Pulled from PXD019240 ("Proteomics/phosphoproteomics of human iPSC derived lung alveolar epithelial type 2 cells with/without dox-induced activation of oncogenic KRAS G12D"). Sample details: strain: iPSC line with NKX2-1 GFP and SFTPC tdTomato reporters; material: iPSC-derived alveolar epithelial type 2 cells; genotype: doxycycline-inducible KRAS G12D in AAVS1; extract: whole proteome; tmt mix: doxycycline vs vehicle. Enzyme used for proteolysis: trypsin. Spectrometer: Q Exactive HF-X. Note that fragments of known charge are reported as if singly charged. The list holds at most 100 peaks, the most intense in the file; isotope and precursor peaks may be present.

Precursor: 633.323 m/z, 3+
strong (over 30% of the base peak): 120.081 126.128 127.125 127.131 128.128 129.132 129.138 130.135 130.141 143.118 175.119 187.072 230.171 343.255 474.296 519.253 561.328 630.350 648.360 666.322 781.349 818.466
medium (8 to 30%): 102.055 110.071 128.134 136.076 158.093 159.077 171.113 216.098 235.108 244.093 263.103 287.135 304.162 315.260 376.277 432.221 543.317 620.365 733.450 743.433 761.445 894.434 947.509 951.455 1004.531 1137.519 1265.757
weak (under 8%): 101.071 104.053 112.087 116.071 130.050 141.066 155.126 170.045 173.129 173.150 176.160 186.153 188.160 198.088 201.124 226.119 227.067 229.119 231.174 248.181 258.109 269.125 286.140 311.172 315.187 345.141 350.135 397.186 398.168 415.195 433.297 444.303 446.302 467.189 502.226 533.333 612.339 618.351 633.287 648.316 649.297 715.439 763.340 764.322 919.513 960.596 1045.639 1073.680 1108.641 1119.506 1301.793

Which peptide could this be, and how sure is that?
1) (tmt)-IMSSIGEGIDFSQER, 99%

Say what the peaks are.
101.071 (immonium Q), 102.055 (immonium E), 104.053 (immonium M), 112.087 (immonium R-NH3), 120.081 (immonium F), 126.128 (reporter), 127.125 (reporter), 127.131 (reporter), 128.128 (reporter), 128.134 (reporter), 129.132 (reporter), 129.138 (reporter), 130.135 (reporter), 130.141 (reporter), 143.118 (internal IG-CO), 158.093 (y1-NH3), 159.077 (internal GE-CO), 171.113 (internal IG), 173.129 (internal SI-CO), 175.119 (y1), 187.072 (internal GE), 198.088 (internal SQ-H2O), 201.124 (internal SI), 216.098 (internal SQ), 229.119 (internal ID), 230.171 (tag ion), 231.174 (tag ion isotope), 235.108 (internal FS), 244.093 (internal GEG), 258.109 (internal QE), 263.103 (internal DF), 286.140 (internal GID), 287.135 (y2-NH3), 304.162 (y2), 315.260 (a1), 343.255 (b1), 345.141 (internal SQE), 350.135 (internal DFS), 415.195 (y3-NH3), 432.221 (y3), 446.302 (a2), 474.296 (b2), 502.226 (y4-NH3), 519.253 (y4), 533.333 (a3), 543.317 (b3-H2O), 561.328 (b3), 620.365 (a4), 630.350 (b4-H2O), 648.316 (y5-H2O), 648.360 (b4), 649.297 (y5-NH3), 666.322 (y5), 733.450 (a5), 743.433 (b5-H2O), 761.445 (b5), 763.340 (y6-H2O), 764.322 (y6-NH3), 781.349 (y6), 818.466 (b6), 894.434 (y7), 919.513 (a7), 947.509 (b7), 951.455 (y8), 1004.531 (b8), 1119.506 (y10-H2O), 1137.519 (y10)

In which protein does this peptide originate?
Ankyrin repeat and SAM domain-containing protein 1A (ANKS1A, Q92625), residues 674 to 688.

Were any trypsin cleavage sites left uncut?
No missed cleavages.

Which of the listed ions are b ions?
b1, b2, b3, b4, b5, b6, b7 and b8.

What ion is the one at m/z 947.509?
m/z 947.509 is identified as b7, representing the first 7 residues (IMSSIGE), charge 1+.